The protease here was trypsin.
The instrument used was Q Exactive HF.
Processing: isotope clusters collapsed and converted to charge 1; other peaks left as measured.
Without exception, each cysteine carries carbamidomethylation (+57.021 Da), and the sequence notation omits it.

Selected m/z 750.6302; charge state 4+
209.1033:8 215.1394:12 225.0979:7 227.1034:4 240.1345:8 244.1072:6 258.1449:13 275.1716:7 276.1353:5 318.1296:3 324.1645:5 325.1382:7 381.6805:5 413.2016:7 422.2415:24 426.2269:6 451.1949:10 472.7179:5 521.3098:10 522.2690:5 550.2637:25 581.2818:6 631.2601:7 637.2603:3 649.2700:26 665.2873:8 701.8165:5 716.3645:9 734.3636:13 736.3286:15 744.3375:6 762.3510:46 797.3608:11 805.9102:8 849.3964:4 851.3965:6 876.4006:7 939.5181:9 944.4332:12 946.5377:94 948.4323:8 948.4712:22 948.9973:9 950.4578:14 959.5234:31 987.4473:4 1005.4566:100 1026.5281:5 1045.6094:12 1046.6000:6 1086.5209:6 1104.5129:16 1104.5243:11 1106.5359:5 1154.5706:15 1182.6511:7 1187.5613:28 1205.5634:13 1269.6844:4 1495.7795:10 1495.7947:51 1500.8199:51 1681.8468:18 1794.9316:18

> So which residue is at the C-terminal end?
K = lysine.

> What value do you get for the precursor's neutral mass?
Neutral mass = 4 × (m/z − 1.00728) = 2998.492 Da.

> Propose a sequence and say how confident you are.
  AHSHSEIWGVTLADPESHVPSQIVFQK	98%

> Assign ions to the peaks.
209.1033 [b2+] | 215.1394 [internal TL] | 225.0979 [internal HS] | 227.1034 [internal PE] | 244.1072 [internal WG] | 258.1449 [y2-NH3+] | 275.1716 [y2+] | 276.1353 [internal FQ] | 324.1645 [internal SHV] | 325.1382 [b6++] | 381.6805 [b7++] | 422.2415 [y3+] | 451.1949 [internal PESH] | 521.3098 [y4+] | 550.2637 [internal PESHV] | 631.2601 [b6-H2O+] | 649.2700 [b6+] | 734.3636 [a7+] | 744.3375 [b7-H2O+] | 762.3510 [b7+] | 805.9102 [y14++] | 946.5377 [y8+] | 948.4323 [b8+] | 987.4473 [b9-H2O+] | 1005.4566 [b9+] | 1026.5281 [y19++] | 1045.6094 [y9+] | 1086.5209 [b10-H2O+] | 1104.5243 [b10+] | 1182.6511 [y10+] | 1187.5613 [b11-H2O+] | 1205.5634 [b11+] | 1269.6844 [y11+] | 1495.7947 [y13+] | 1681.8468 [y15+] | 1794.9316 [y16+]

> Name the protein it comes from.
Phosphatidylinositol transfer protein SFH5 (BJF96_g8047, A0A2J8BV69), residues 120 to 146.

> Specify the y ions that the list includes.
y2, y3, y4, y8, y9, y10, y11, y13, y14, y15, y16 and y19.

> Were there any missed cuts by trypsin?
No.

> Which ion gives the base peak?
The peak at m/z 1005.4566 is the ion b9+, which here means the first 9 residues (AHSHSEIWG), charge 1+.